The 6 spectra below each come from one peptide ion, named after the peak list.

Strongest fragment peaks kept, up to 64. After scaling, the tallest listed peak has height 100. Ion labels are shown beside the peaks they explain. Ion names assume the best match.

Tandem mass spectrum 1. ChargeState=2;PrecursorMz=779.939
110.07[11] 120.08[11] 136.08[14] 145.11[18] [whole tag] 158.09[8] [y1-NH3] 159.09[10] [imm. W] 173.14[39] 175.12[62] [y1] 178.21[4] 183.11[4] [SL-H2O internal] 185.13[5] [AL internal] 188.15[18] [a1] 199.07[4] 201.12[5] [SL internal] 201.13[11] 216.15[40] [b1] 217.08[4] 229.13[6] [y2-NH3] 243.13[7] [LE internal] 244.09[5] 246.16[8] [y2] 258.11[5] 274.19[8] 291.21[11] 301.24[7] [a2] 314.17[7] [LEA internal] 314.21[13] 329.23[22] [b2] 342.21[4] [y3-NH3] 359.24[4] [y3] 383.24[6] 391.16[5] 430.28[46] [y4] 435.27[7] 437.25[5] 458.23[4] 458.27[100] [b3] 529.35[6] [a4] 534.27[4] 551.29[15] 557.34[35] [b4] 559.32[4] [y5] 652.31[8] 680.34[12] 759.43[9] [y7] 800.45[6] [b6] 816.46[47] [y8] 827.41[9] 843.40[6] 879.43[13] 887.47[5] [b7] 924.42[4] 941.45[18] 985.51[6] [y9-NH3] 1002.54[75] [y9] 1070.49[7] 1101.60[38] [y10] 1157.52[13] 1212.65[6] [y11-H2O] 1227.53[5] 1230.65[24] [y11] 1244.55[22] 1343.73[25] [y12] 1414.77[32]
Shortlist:
* (itraq4)-ALEVWGSLEALAR - 99%
Modifications: an iTRAQ 4-plex tag on the N-terminus
Protein match: Proton-coupled zinc antiporter SLC30A9, mitochondrial (Slc30a9, Q5IRJ6)
Organism: Mus musculus
Residues the ladder does not order: none

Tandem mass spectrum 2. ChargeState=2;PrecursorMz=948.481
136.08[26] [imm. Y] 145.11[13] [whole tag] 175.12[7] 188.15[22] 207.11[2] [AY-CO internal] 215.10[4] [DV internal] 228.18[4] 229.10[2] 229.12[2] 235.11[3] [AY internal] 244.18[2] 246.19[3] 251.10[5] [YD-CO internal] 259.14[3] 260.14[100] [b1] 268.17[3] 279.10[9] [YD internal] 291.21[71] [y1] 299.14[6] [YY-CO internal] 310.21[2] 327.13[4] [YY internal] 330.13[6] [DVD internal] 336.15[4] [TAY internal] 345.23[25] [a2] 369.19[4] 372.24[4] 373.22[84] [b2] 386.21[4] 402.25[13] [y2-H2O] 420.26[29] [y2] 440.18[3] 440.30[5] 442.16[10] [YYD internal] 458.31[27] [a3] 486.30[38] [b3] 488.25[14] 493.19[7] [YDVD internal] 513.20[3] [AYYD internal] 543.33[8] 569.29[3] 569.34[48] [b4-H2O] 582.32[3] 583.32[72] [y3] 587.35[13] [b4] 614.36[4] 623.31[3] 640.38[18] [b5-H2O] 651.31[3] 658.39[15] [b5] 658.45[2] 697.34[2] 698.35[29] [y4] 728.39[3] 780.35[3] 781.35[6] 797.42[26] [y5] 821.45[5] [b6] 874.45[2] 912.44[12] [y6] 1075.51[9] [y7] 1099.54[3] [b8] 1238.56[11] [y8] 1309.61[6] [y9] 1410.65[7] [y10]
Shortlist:
* (itraq4)-DLLTAYYDVDYEK(itraq4) - 99%
Modifications: an iTRAQ 4-plex tag on the N-terminus and an iTRAQ 4-plex tag on K13
Protein match: Protein disulfide-isomerase A3 (Pdia3, P27773)
Organism: Mus musculus
Residues the ladder does not order: none

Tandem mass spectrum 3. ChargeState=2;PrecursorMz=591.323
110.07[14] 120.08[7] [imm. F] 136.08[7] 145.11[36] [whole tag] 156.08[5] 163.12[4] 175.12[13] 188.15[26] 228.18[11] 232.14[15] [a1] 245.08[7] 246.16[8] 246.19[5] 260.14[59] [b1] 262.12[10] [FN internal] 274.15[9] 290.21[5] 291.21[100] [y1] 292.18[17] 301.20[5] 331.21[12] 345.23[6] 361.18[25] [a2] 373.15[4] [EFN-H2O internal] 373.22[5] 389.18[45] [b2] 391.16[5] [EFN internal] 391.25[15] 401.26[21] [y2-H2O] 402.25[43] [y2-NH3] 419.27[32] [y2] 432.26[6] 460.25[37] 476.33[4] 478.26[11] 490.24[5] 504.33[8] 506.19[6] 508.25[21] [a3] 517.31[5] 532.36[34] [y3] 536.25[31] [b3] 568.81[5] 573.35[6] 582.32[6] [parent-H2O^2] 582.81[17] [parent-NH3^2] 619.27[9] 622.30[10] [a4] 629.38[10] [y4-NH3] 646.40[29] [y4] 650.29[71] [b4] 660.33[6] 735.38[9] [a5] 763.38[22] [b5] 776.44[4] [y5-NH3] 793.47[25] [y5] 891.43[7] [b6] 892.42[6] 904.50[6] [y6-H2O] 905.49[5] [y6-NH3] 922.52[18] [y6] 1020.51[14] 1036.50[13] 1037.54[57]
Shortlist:
* (itraq4)-DEFNLQK(itraq4) - 99%
Modifications: an iTRAQ 4-plex tag on the N-terminus and an iTRAQ 4-plex tag on K7
Protein match: ER membrane protein complex subunit 1 (Emc1, Q8C7X2)
Organism: Mus musculus
Residues the ladder does not order: none

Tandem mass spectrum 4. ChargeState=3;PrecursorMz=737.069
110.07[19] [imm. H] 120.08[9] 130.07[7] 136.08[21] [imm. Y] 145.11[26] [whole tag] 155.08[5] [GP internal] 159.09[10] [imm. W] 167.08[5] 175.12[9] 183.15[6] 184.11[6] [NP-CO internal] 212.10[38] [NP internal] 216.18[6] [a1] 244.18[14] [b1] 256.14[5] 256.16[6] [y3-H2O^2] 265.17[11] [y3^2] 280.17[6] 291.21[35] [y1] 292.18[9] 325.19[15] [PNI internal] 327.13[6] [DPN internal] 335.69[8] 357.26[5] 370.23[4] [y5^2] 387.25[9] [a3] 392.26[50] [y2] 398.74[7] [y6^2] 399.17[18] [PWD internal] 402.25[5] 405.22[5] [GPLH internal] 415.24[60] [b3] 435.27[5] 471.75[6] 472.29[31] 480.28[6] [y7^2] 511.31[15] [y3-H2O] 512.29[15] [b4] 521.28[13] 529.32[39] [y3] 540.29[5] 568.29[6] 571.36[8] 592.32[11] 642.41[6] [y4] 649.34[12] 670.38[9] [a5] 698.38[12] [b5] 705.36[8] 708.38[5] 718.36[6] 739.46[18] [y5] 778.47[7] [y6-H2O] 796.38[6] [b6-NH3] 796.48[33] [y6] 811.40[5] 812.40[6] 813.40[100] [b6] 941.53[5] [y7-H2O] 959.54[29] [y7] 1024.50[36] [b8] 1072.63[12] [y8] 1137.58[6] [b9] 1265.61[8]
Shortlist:
* (itraq4)-VGNPWDPNILYGPLHTK(itraq4) - 99%
Modifications: an iTRAQ 4-plex tag on the N-terminus and an iTRAQ 4-plex tag on K17
Protein match: Alpha-aminoadipic semialdehyde dehydrogenase (Aldh7a1, Q9DBF1)
Organism: Mus musculus
Residues the ladder does not order: G2-N3, P7-N8

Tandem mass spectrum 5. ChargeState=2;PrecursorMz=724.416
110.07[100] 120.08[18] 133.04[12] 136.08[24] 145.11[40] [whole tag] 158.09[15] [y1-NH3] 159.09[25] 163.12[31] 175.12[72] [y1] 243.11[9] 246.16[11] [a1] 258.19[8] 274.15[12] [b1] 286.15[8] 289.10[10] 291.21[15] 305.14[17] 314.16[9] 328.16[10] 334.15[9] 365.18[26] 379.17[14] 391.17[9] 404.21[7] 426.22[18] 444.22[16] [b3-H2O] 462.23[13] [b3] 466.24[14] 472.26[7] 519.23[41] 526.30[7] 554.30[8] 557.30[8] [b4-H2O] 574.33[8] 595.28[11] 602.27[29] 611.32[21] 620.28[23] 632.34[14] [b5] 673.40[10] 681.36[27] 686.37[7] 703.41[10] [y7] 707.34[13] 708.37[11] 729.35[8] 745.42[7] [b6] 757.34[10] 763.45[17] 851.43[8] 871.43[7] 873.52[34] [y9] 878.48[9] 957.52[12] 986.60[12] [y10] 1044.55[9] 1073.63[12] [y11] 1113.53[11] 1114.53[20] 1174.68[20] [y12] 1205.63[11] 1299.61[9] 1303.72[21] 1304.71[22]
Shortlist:
* (itraq4)-ETSIGILSAAVSR - 99%
Modifications: an iTRAQ 4-plex tag on the N-terminus
Protein match: N-fatty-acyl-amino acid synthase/hydrolase PM20D1 (Pm20d1, Q8C165)
Organism: Mus musculus
Residues the ladder does not order: L7-S12

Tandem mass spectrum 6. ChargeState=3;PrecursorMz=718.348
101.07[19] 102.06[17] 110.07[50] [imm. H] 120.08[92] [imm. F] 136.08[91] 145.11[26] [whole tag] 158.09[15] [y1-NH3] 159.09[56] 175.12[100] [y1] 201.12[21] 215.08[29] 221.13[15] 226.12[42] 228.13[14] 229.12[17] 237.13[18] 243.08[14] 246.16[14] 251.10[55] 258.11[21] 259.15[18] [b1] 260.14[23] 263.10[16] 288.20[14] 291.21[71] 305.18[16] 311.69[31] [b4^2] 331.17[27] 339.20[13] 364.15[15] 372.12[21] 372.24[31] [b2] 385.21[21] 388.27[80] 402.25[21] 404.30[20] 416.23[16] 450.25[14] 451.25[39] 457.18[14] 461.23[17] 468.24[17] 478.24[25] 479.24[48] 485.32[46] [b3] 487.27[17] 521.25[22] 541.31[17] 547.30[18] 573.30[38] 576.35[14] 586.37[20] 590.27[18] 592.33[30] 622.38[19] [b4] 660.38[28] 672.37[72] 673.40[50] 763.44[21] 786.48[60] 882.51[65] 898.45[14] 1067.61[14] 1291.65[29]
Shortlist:
* (itraq4)-NILHVTFGMTDDMIMDR - 90%
Modifications: an iTRAQ 4-plex tag on the N-terminus
Protein match: Calaxin (Clxn, Q9D3N2)
Organism: Mus musculus
Residues the ladder does not order: V5-D16

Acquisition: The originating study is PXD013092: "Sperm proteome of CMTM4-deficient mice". The sample was obtained from Mus musculus. Conditions of this sample: material: sperm; itraq mix: Cmtm4 knockout and wild type. For digestion, trypsin was used. Spectrometer: Q Exactive.